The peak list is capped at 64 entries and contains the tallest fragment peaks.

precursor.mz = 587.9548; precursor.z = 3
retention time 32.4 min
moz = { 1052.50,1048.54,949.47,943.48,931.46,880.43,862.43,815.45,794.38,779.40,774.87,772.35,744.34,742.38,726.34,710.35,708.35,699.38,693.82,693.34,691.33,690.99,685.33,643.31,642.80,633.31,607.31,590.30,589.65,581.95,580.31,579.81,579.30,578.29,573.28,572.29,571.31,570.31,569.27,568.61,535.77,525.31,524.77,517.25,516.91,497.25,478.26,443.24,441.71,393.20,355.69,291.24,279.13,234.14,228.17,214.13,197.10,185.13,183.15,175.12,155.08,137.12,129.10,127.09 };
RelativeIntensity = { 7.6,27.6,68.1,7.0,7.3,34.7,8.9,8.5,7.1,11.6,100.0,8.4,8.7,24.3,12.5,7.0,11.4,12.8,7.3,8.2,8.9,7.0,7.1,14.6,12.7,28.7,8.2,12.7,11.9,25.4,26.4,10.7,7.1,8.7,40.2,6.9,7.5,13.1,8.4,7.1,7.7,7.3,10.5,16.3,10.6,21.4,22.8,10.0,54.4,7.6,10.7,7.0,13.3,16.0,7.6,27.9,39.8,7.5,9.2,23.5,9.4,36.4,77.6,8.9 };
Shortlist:
1) GRPGEGRGN[Deamidated]TATETTTR	0.99
Calculated monoisotopic mass: 1760.8402 Da; Cleavages seen: 11 of 16; Protein: Smoothelin (SMTN, P53814); Species: Homo sapiens; Observed mass: 1760.843 Da; Order taken from the database: G1-R2, G4-E5, G6-R7, G8-N9
Fragment matches: 127.09 (internal-PG-CO), 155.08 (internal-PG), 175.12 (y1), 197.10 (b2-NH3), 214.13 (b2), 355.69 (b7^2), 441.71 (b9^2), 478.26 (y4), 497.25 (b5), 516.91 (y15^3), 517.25 (y15^3 M+1), 569.27 (b12-H2O^2), 578.29 (b12^2), 581.95 (p-H2O^3), 607.31 (y5), 633.31 (y12^2), 642.80 (b13^2), 643.31 (b13^2 M+1), 691.33 (y6-NH3), 693.34 (b14^2), 708.35 (y6), 726.34 (y14^2), 774.87 (y15^2), 779.40 (y7), 794.38 (b16^2), 862.43 (y8-H2O), 880.43 (y8), 1052.50 (y10)

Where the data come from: The biological material was derived from Homo sapiens. Recorded for this sample: material: FFPE prostate tissue; extract: whole cell protein extract; method: super-SILAC spike-in, SAX fractionation, Q Exactive. The proteins had been digested by trypsin. Dissociation method: HCD.